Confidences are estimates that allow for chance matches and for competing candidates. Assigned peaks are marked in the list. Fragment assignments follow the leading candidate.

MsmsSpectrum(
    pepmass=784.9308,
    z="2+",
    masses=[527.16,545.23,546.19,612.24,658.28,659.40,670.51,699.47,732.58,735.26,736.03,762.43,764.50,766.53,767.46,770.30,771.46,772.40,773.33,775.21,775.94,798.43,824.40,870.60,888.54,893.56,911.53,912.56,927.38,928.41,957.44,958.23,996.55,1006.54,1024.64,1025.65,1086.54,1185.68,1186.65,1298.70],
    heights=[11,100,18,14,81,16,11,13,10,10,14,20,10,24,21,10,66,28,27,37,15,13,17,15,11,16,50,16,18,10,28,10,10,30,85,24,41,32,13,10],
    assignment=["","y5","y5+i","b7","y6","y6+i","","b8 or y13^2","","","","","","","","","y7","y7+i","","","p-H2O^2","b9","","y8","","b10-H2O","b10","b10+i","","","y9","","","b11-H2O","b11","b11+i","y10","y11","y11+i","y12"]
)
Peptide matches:
  GGGVIVESVILPDGEK (99%)
PTMs: none | Calculated monoisotopic mass: 1567.8457 Da | Precursor error: +0.8 ppm | Intensity explained: 72% | Organism: Ceratopteris richardii | Residues whose order the peaks leave open: G1-V4, P12-K16

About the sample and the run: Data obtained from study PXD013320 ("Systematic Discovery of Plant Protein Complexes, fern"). Organism of origin: Ceratopteris richardii. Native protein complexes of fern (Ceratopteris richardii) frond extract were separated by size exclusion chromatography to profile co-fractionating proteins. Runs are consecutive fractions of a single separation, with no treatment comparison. The sample: run type: fraction series; material: frond extract; extract: native extract, size exclusion chromatography. Enzyme: trypsin. Recorded on Orbitrap Fusion. Fragment m/z values are accurate only to about 0.5.